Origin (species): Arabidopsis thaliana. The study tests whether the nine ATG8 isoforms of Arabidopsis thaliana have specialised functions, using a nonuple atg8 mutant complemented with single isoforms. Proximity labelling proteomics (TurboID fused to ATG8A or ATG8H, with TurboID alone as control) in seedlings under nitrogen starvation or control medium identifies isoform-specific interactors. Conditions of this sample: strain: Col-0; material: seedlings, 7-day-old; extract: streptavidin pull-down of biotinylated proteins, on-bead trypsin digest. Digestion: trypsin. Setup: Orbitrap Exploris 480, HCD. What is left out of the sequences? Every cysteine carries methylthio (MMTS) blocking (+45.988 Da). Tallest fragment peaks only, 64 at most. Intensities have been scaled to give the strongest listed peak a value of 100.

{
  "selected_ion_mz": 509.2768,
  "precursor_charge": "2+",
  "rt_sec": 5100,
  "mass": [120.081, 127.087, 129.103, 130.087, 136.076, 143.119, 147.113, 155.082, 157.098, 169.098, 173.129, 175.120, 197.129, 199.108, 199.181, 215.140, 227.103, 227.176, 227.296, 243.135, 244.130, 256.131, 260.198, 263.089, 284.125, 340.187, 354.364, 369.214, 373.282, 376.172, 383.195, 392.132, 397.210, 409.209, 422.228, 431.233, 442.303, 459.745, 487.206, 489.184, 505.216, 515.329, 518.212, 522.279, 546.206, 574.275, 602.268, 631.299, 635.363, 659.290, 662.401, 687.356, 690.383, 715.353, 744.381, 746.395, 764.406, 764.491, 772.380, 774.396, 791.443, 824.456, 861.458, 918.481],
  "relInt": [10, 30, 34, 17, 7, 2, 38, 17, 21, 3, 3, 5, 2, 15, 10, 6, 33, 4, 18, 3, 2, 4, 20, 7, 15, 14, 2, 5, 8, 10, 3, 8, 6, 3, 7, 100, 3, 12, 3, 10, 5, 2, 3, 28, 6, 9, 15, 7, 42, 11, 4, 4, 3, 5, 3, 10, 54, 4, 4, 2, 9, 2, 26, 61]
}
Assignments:
* 147.11 = y1 +K
* 260.20 = y2 +L
* 373.28 = y3 +L
* 522.28 = y4 +C
* 635.36 = y5 +I
* 764.41 = y6 +E
* 861.46 = y7 +P
* 431.23 = y7++
* 918.48 = y8 +G
* 459.75 = y8++
* 157.10 = b2 +VG
* 383.20 = b4 +PE
* 130.09 = y1-NH3
* 746.40 = y6-H2O
* 422.23 = y7-H2O++
* 129.10 = a2
* 127.09 = GP-CO internal
* 155.08 = GP internal
* 199.11 = PE-CO internal
* 199.18 = LL-CO internal
* 215.14 = EI-CO internal
* 227.10 = PE internal
* 227.18 = LL internal
* 243.14 = EI internal
* 263.09 = IC internal
* 284.13 = GPE internal
* 340.19 = PEI internal
* 376.17 = ICL internal
* 392.13 = EIC internal
* 397.21 = GPEI internal
* 489.18 = PEIC internal
* 505.22 = EICL internal
* 602.27 = PEICL internal
* 715.35 = PEICLL internal
Peptide: VGPEICLLK - confident, 99%
PTMs: only the fixed ones | Share of listed intensity explained: 83% | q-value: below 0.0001 | Neutral mass: 1016.539 Da